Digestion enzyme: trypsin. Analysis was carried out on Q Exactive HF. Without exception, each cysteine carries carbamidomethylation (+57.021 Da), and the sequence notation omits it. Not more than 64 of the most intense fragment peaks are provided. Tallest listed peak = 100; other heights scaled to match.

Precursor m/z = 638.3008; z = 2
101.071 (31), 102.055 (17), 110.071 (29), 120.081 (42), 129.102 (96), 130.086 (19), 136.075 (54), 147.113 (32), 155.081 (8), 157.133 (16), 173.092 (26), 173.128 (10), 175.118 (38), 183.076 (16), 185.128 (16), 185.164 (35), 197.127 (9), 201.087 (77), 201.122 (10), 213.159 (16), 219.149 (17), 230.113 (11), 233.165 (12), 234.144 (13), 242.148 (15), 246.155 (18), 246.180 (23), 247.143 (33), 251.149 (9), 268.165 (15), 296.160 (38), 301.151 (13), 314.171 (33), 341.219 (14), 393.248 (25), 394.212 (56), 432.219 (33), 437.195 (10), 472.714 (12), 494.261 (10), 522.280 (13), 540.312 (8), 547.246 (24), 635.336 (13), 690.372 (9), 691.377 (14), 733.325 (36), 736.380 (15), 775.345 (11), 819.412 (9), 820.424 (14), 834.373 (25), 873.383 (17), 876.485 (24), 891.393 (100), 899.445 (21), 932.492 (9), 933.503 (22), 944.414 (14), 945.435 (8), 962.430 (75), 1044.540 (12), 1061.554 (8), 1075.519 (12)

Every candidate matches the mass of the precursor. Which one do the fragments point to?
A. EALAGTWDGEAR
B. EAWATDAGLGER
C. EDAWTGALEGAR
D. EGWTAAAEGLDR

The peptide is EALAGTWDGEAR (A). A count of matched b and y ions gives 11 for A, 3 for B, 3 for C and 2 for D.

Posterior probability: 99%
Marked peaks: [(102.055, "a1"), (157.133, "internal AL-CO"), (173.092, "a2"), (175.118, "y1"), (183.076, "b2-H2O"), (185.128, "internal AL"), (201.087, "b2"), (230.113, "internal AGT"), (242.148, "internal LAG"), (246.155, "y2"), (296.160, "b3-H2O"), (314.171, "b3"), (432.219, "y4"), (437.195, "y8-H2O(2+)"), (472.714, "y9-H2O(2+)"), (547.246, "y5"), (733.325, "y6"), (834.373, "y7"), (873.383, "y8-H2O"), (891.393, "y8"), (944.414, "y9-H2O"), (962.430, "y9"), (1075.519, "y10")]